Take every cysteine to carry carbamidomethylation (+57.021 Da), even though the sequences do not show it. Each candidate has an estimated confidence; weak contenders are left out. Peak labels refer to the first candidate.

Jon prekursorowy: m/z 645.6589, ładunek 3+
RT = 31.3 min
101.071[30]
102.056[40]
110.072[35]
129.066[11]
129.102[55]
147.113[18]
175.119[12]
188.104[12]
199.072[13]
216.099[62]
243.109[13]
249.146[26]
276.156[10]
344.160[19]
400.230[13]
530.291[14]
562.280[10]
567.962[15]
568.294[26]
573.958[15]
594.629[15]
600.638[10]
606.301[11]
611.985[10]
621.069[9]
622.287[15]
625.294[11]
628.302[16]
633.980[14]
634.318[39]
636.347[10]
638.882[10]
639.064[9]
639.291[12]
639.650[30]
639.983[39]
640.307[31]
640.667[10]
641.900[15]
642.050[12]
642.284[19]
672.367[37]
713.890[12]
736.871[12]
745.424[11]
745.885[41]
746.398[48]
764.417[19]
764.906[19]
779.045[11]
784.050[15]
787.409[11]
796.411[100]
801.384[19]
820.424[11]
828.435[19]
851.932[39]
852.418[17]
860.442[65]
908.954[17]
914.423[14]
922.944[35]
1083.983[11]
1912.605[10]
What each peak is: 147.113 [y1], 276.156 [y2], 745.424 [y7], 530.291 [y10^2+], 672.367 [y13^2+], 745.885 [y14^2+], 796.411 [y15^2+], 860.442 [y16^2+], 573.958 [y16^3+], 216.099 [b2], 344.160 [b3], 129.102 [y1-H2O], 713.890 [y14-CH4SO^2+], 736.871 [y14-H2O^2+], 764.417 [y15-CH4SO^2+], 787.409 [y15-H2O^2+], 828.435 [y16-CH4SO^2+], 851.932 [y16-NH3^2+], 908.954 [y17-NH3^2+], 199.072 [b2-NH3], 622.287 [b12-H2O^2+], 188.104 [a2], 639.650 [parent-H2O^3+], 639.983 [parent-NH3^3+], 243.109 [internal NQ], 101.071 [Q immonium], 102.056 [E immonium]
Sequence: TNQTM[Oxidation]GNIGEKAQAAKEK (90%)
Mods: oxidation on M5 | Chemical formula: C78H135N25O30S | Monoisotopic mass: 1933.9527 Da | Matched intensity: 55% | Cleavages seen: 8 of 17 | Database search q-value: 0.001

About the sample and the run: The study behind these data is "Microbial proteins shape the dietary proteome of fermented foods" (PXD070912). Sample details: material: tempeh; extract: SDS lysate, S-Trap tryptic peptides. Proteolysis was carried out with trypsin. Tandem mass spectra were obtained on Orbitrap Exploris 480 by means of HCD fragmentation.